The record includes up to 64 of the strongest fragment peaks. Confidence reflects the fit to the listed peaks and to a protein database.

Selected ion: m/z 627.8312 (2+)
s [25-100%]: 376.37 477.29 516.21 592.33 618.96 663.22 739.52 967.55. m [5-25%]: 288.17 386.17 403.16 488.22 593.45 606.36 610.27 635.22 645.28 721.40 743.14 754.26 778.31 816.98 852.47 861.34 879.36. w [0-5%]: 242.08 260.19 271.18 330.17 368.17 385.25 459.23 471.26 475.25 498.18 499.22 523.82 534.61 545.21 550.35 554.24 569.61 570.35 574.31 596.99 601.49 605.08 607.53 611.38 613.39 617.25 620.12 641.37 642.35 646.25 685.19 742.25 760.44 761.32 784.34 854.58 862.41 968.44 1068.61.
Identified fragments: y1 +K[+229.1629] at 376.37, y2 +T at 477.29, y3 +D at 592.33, y4 +F at 739.52, y5 +L at 852.47, y6 +D at 967.55, y7 +T at 1068.61, b2 +WT at 288.17, b3 +D at 403.16, b4 +L at 516.21, b5 +F at 663.22, b6 +D at 778.31, b7 +T at 879.36, y3-H2O at 574.31, y4-H2O at 721.40, b4-H2O at 498.18, b5-H2O at 645.28, b7-H2O at 861.34, a2 at 260.19, a4 at 488.22, precursor-H2O++ at 618.96, y3 iso1 at 593.45, b5-H2O iso1 at 646.25, y6 iso1 at 968.44
Candidate: WTDLFDTK[+229.1629] (confidence 99%)
Modifications: a TMT 6/10/11-plex tag on K8
Molecular formula: C56[13C]4H88N11[15N]O17
Calculated mass: 1253.6495 Da
Precursor error: -1.3 ppm
Share of listed intensity explained: 79%
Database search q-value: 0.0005
Protein match: Tripeptidyl-peptidase 2 (Tpp2, Q64514)
Residues: 1186-1193
Precursor neutral mass: 1253.648 Da
Order not shown by the fragments: none

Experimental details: Species in the dataset: Homo sapiens and Mus musculus. The study asks how the CTLH (GID) ubiquitin ligase complex, directed by YPEL5, eliminates RNA-regulatory proteins during late erythropoiesis. These runs are the 12 basic reversed-phase fractions of one TMT-multiplexed proteomics experiment on sorted blood reticulocytes, apparently comparing mice deficient in UBE2H or MAEA (CTLH pathway components) with controls. The sample: material: sorted blood reticulocytes; method: TMT multiplexed, SPS-MS3 with FAIMS; fraction: BPRP fraction 05. enzyme=trypsin. The experiment used CID for fragmentation. The fragment scans are low resolution (about ±0.5 m/z).